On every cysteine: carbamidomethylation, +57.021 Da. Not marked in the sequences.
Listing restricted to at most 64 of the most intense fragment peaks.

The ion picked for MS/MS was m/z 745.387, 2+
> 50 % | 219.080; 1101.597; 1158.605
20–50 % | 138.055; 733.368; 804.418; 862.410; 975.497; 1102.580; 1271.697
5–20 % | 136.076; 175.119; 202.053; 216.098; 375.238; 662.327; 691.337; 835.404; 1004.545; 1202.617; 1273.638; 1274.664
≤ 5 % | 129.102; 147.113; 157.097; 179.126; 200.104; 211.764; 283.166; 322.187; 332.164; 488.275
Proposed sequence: AM[+15.9949]IGPSILNSDLSR
Posterior probability: 99%
Close rivals: n/a
PTMs: oxidation on M2
Intensity explained: 56%
Source protein: Ribulose-phosphate 3-epimerase (LOC113500441, A0A7E5W8R5)
Protein positions: 7-20
Measured neutral mass: 1488.759 Da
Peaks accounted for: 175.119 is y1 | 375.238 is y3 | 691.337 is y6 | 804.418 is y7 | 1004.545 is y9 | 1101.597 is y10 | 1158.605 is y11 | 1271.697 is y12 | 219.080 is b2 | 332.164 is b3

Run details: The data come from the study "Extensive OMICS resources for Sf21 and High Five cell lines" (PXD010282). Species in the dataset: Spodoptera frugiperda and Trichoplusia ni. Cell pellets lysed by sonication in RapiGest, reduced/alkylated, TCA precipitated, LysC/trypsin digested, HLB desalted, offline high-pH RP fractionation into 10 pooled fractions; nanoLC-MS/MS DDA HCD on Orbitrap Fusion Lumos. Proteolysis: trypsin. Note that fragments of known charge are reported as if singly charged.